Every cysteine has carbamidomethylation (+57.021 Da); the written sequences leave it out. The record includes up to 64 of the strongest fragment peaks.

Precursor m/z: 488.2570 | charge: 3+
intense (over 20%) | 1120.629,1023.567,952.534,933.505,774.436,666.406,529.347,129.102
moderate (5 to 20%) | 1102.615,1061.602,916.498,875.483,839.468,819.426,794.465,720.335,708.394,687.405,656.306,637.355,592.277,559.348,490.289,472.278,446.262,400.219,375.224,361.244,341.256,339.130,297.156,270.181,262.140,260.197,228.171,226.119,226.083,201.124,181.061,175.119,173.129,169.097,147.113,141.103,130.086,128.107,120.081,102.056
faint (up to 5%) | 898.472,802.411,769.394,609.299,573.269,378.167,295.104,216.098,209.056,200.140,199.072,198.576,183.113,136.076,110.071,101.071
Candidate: ENSAKPQAFETIK
How sure: 0.99
Could also be: none close
Calculated monoisotopic mass: 1461.7464 Da
Error: +1.9 ppm
Explained intensity: 44%
Bond coverage: 8 of 12
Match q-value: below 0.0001
Source protein: Pyruvate-flavodoxin oxidoreductase (nifJ, A0A0B7GVR2)
Residues: 713-725
Order taken from the database: E1-A4, P6-Q7
Marked peaks: 129.102 [y_1-H2O]; 933.505 [y_8]; 147.113 [y_1]; 120.081 [Imm-F]; 637.355 [y_5]; 708.394 [y_6]; 490.289 [y_4]; 130.086 [y_1-NH3]; 1061.602 [y_9]; 226.083 [b_2-H2O]; 819.426 [y_7-NH3]; 361.244 [y_3]; 260.197 [y_2]; 102.056 [a_1]; 297.156 [internal-PQA]; 472.278 [y_4-H2O]; 609.299 [b_6-H2O]; 573.269 [internal-PQAFE]; 378.167 [internal-FET]; 216.098 [a_2]; 101.071 [Imm-Q]
Probable co-eluting peptide: VKIPAGTQHGALIR (3+), giving 175.119 [y_1]; 228.171 [b_2]; 341.256 [b_3]; 529.347 [y_5]; 666.406 [y_6]; 794.465 [y_7]; 952.534 [y_9]; 1023.567 [y_10]; 1120.629 [y_11]

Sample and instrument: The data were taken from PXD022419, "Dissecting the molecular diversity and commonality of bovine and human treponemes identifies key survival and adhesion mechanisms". Experimental condition: organism: Treponema phagedenis; material: cell pellet. The sample was digested using trypsin. Acquisition instrument: Q Exactive.